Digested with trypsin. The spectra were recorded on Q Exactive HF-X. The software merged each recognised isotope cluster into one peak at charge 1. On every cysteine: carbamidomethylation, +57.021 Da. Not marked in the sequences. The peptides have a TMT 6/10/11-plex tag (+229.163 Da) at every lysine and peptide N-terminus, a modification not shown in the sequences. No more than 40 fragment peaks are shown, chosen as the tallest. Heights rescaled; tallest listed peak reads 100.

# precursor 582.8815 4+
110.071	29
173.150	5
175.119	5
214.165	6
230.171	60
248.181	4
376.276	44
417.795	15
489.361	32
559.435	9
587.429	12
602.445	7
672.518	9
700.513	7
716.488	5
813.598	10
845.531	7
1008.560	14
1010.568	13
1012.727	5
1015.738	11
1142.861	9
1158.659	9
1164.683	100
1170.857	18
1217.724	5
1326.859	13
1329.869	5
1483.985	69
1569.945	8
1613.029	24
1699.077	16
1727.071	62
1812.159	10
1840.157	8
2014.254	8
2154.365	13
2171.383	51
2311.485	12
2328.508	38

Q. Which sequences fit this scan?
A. KILKPTDENLLK [almost certain]

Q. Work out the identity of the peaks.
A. 1483.985 b7 | 1727.071 b9 | 230.171 tag ion | 376.276 y1 | 2328.508 precursor | 489.361 y2 | 1613.029 b8 | 1170.857 b4 | 1699.077 a9 | 587.429 b1 | 1812.159 a10 | 813.598 b3 | 672.518 a2 | 559.435 a1 | 1142.861 a4 | 1158.659 y8 | 1840.157 b10 | 700.513 b2 | 602.445 y3 | 845.531 y5 | 716.488 y4

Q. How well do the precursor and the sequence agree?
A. The error is +0.2 ppm relative to the theoretical m/z of 582.8814.